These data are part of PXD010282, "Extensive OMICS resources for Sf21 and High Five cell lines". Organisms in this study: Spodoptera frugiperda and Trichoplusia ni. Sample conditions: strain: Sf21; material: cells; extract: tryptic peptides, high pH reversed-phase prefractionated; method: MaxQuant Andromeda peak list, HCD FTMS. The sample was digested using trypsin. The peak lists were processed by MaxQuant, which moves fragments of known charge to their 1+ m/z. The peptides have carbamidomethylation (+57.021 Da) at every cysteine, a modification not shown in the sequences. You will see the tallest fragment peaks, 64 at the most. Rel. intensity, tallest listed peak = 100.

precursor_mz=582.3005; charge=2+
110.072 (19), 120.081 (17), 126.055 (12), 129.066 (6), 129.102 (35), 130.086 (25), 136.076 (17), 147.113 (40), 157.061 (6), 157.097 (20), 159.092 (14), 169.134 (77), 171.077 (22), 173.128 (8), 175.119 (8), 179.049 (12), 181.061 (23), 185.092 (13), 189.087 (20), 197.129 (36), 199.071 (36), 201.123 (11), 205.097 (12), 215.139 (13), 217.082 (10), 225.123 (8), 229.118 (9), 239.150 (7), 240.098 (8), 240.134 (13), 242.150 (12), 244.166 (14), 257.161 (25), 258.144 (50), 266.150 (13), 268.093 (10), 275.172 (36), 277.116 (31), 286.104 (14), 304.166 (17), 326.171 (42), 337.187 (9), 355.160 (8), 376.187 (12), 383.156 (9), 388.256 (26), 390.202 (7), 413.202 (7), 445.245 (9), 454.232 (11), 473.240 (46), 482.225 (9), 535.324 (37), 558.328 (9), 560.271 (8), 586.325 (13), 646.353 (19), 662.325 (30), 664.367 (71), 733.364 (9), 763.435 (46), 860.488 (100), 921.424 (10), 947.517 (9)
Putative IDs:
- ESSPVEFIQK | 0.99
Modifications: none; Formula: C52H82N12O18; Calculated mass: 1162.5870 Da; Precursor mass error: -0.5 ppm; Explained intensity: 73%; Backbone bonds with an ion: 8 of 9; Residues whose order the peaks leave open: E1-S2
Assignments:
120.081,imm(F)
129.102,y1-18
130.086,y1-17
147.113,y1
157.097,internal SP-28
169.134,internal PV-28
185.092,internal SP
189.087,a2
197.129,internal PV
199.071,b2-18
201.123,internal VE-28
217.082,b2
229.118,internal VE
242.150,internal IQ
257.161,y2-18
258.144,y2-17
275.172,y2
277.116,internal EF
286.104,b3-18
326.171,internal PVE
376.187,internal VEF
383.156,b4-18
388.256,y3
390.202,internal EFI
413.202,internal SPVE
473.240,internal PVEF
482.225,b5-18
535.324,y4
586.325,internal PVEFI
646.353,y5-18
664.367,y5
763.435,y6
860.488,y7
947.517,y8